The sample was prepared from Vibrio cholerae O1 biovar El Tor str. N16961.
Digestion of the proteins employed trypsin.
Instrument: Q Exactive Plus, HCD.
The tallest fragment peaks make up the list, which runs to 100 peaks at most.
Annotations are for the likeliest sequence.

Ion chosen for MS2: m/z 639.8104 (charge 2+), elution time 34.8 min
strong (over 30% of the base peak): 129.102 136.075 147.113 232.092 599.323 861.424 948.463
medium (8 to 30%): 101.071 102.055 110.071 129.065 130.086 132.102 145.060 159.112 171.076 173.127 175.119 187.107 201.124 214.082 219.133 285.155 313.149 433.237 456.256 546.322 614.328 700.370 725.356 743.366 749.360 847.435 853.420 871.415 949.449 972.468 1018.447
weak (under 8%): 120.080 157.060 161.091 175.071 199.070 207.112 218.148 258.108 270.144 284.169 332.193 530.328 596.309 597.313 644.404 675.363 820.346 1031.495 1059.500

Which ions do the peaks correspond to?
  147.113 y1
  218.148 y2
  332.193 y3
  433.237 y4
  546.322 y5
  675.363 y6
  861.424 y8
  948.463 y9
  145.060 b2
  232.092 b3
  129.102 y1-H2O
  130.086 y1-NH3
  201.124 y2-NH3
  214.082 b3-H2O
  313.149 b4-H2O
  102.055 immonium E

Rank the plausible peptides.
SGSVSGEELTNAK, 99%

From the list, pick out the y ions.
y1, y2, y3, y4, y5, y6, y8 and y9.